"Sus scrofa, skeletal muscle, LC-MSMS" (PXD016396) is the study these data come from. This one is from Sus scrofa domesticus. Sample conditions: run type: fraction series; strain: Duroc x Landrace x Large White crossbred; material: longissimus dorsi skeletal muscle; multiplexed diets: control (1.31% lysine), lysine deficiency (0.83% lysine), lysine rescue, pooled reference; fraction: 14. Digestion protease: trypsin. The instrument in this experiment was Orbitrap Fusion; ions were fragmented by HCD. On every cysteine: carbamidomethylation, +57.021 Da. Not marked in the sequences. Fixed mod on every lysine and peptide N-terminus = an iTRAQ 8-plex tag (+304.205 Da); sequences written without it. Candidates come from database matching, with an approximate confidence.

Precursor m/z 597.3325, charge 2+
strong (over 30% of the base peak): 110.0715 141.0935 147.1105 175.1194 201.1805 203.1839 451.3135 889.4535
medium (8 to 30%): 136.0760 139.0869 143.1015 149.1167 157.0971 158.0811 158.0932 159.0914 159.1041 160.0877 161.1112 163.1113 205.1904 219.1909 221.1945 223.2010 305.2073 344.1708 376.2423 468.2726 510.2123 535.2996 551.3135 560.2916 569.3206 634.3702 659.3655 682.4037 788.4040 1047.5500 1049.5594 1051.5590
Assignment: TEVAQWR (98%)
PTMs: only the fixed ones
Molecular formula: C46[13C]7H84N15[15N]O15
Intensity explained: 21%
Cleavages seen: 4 of 6
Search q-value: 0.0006
Observed mass: 1192.650 Da
Termini: one end was not made by the enzyme
Peak annotations: y1 (175.12); y4 (560.29); y5 (659.37); y6 (788.40); b2 (535.30); b3 (634.37); y1-NH3 (158.09); y2-NH3 (344.17); W immonium (159.09)